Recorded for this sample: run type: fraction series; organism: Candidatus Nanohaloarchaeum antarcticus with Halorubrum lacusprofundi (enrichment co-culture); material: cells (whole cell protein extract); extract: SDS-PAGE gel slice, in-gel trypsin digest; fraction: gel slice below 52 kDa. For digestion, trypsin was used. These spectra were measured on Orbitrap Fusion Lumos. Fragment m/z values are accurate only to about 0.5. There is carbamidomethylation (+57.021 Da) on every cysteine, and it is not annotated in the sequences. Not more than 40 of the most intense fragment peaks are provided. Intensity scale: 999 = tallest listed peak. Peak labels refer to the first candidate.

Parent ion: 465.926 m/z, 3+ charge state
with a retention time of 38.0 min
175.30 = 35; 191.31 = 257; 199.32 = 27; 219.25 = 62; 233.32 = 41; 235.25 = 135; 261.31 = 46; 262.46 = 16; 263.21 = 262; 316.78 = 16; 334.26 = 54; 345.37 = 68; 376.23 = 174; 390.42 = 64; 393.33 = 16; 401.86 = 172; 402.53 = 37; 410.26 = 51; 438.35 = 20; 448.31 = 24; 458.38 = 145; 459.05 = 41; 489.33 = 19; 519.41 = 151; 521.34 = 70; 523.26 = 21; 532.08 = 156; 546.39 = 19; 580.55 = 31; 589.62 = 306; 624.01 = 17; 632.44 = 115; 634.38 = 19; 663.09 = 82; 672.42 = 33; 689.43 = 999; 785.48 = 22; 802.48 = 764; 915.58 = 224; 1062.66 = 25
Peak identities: 175.30 is y1; 390.42 is y3; 519.41 is y4; 632.44 is y5; 689.43 is y6; 802.48 is y7; 401.86 is y7 2+; 915.58 is y8; 458.38 is y8 2+; 1062.66 is y9; 532.08 is y9 2+; 589.62 is y10 2+; 663.09 is y11 2+; 219.25 is b2; 334.26 is b3; 672.42 is y6-NH3; 785.48 is y7-NH3; 580.55 is y10-H2O 2+; 191.31 is a2
Candidate: AFDFLLGLESKR
Match confidence: 0.99
Formula: C65H102N16O18; Explained intensity: 76%; Observed mass: 1394.756 Da